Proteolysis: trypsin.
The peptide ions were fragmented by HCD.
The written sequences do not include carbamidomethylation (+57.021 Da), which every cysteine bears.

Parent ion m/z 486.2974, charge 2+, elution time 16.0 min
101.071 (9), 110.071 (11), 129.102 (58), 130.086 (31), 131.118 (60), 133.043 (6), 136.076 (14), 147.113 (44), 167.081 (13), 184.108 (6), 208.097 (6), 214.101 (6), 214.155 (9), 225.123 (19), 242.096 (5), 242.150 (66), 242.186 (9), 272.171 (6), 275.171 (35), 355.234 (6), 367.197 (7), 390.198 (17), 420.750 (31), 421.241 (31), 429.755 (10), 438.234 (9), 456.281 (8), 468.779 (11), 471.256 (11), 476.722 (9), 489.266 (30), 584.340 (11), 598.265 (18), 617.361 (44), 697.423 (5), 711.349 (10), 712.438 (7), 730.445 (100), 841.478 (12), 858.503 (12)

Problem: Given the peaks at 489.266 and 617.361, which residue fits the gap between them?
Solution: Subtraction gives 128.095, which matches the residue mass of lysine (K) (128.095).

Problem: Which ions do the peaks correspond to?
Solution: y1 +K = 147.113, y3 +GA = 275.171, y4 +D = 390.198, y5 +V = 489.266, y6 +K = 617.361, y7 +L = 730.445, y8 +Q = 858.503, y8 2+ = 429.755, b2 +LQ = 242.150, b3 +L = 355.234, b6 +KVD = 697.423, y1-H2O = 129.102, y1-NH3 = 130.086, y5-H2O = 471.256, y7-H2O = 712.438, y8-NH3 = 841.478, y8-H2O 2+ = 420.750, y8-NH3 2+ = 421.241, b2-NH3 = 225.123, a2 = 214.155, internal LK = 242.186, internal LKVD = 456.281, imm Q = 101.071

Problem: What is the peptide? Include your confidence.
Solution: LQLKVDGAK
Reliability: 0.99
Alternatives: none close
Further peaks fit a co-eluting peptide: QMICAGYK, charge 2, m/z 485.73; its peaks: y3 = 367.197, y4 = 438.234, y5 = 598.265, y6 = 711.349